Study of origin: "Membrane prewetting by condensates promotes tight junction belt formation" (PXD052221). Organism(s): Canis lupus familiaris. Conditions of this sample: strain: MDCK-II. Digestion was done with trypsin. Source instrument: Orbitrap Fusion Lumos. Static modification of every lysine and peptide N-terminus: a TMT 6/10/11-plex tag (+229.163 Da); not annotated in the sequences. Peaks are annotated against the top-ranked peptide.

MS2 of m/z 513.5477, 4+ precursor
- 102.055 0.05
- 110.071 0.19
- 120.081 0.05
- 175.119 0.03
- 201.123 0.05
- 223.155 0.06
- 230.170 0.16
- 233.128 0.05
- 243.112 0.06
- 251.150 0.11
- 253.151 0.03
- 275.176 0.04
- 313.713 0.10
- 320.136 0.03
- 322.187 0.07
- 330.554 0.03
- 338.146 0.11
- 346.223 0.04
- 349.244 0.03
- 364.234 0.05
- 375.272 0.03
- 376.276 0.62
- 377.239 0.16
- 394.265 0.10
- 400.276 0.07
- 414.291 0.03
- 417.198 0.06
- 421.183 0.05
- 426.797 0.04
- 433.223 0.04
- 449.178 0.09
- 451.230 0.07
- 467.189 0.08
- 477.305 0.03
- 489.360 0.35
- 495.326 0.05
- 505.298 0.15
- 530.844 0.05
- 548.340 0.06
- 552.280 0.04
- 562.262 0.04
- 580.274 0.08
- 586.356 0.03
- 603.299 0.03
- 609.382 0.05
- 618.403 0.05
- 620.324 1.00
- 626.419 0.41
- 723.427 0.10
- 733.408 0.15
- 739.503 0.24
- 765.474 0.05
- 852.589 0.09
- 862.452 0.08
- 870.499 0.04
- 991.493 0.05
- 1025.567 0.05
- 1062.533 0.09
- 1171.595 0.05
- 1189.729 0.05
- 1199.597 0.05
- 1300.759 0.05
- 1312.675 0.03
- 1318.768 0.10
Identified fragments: y1 +K 376.28; y2 +I 489.36; y3 +H 626.42; y3^2+ 313.71; y4 +I 739.50; y5 +L 852.59; y5^2+ 426.80; y6^2+ +H 495.33; y6^3+ 330.55; y7^2+ +A 530.84; y8 +E 1189.73; y9 +E 1318.77; b1 +F 377.24; b2 +Q 505.30; b3 +D 620.32; b4 +I 733.41; b5 +E 862.45; b6 +E 991.49; b7 +A 1062.53; b8 +H 1199.60; b9 +L 1312.68; y8-18^2+ 586.36; y9-18 1300.76; b3-17 603.30; a1 349.24; a2 477.31; a8 1171.60; HL-28 internal 223.16; HL internal 251.15; EAH-18 internal 320.14; AHL internal 322.19; EAH internal 338.15; HLI internal 364.23; EAHL internal 451.23; EEAH internal 467.19; immonium E 102.06; immonium H 110.07; immonium F 120.08; tag ion 230.17
Possible identities:
1) FQDIEEAHLIHIK (confidence 99%)
Molecular formula: C89[13C]8H153N21[15N]2O25
Calculated mass: 2050.1617 Da
Precursor mass error: -0.0 ppm
Share of listed intensity explained: 80%
Protein: F-BAR domain only protein 2 (FCHO2, A0A8C0MEV7)
Location: 251-263
Species: Canis lupus